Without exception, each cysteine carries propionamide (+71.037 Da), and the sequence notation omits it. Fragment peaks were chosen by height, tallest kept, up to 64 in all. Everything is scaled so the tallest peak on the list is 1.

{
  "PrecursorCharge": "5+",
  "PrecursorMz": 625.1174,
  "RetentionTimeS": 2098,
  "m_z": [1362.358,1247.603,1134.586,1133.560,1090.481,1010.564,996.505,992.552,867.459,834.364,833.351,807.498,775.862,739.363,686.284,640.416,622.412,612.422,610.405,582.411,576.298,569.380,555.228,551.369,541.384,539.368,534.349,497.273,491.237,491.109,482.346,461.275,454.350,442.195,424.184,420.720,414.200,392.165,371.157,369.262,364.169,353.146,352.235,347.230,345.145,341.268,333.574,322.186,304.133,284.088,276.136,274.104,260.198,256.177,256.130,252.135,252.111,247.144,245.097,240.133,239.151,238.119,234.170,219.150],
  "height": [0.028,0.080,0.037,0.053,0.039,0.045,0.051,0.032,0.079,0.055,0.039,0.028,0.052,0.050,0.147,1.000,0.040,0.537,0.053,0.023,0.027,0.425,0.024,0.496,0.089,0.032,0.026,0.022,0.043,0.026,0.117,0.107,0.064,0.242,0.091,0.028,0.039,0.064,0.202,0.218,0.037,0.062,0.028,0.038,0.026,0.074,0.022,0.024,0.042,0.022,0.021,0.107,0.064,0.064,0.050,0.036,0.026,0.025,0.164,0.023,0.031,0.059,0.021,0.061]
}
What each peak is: 219.150 internal FV-CO; 238.119 internal SAP-H2O; 239.151 b2-NH3; 245.097 internal PM[+15.9949]; 247.144 internal FV; 252.111 internal NH; 256.130 internal SAP; 256.177 b2; 260.198 y2; 274.104 internal SAD; 304.133 internal VM[+15.9949]G; 341.268 a3; 347.230 y3; 352.235 b3-NH3; 369.262 b3; 371.157 internal PSAD; 392.165 internal PM[+15.9949]F; 442.195 internal PSADA; 454.350 a4; 461.275 y4; 482.346 b4; 491.237 internal PM[+15.9949]FV; 497.273 b10-NH3²⁺; 541.384 a5; 551.369 b5-H2O; 569.380 b5; 576.298 y5; 612.422 a6; 640.416 b6; 739.363 y6; 775.862 y13²⁺; 867.459 y7; 992.552 b10-H2O; 996.505 y8; 1010.564 b10; 1133.560 y9; 1247.603 y10
Ranked matches: {"RVIISAPSADAPM[+15.9949]FVM[+15.9949]GVNHEKYDNSLK": "99%"}
Modified residues: oxidation on M13 and oxidation on M16
Chemical formula: C136H217N37O43S2
Mass error: +4.3 ppm
Explained intensity: 82%
Backbone bonds with an ion: 16 of 27
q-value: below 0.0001
Protein: Glyceraldehyde-3-phosphate dehydrogenase (GAPDH, P04406)
Protein positions: 118-145
Residues whose order the peaks leave open: R1-V2, P7-D10, A11-V15, M16-V18, L27-K28

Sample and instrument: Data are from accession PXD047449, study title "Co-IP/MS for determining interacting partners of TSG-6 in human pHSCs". Source organism: Homo sapiens. The proteins underwent trypsin digestion. How were the spectra acquired? On Orbitrap Fusion, using HCD.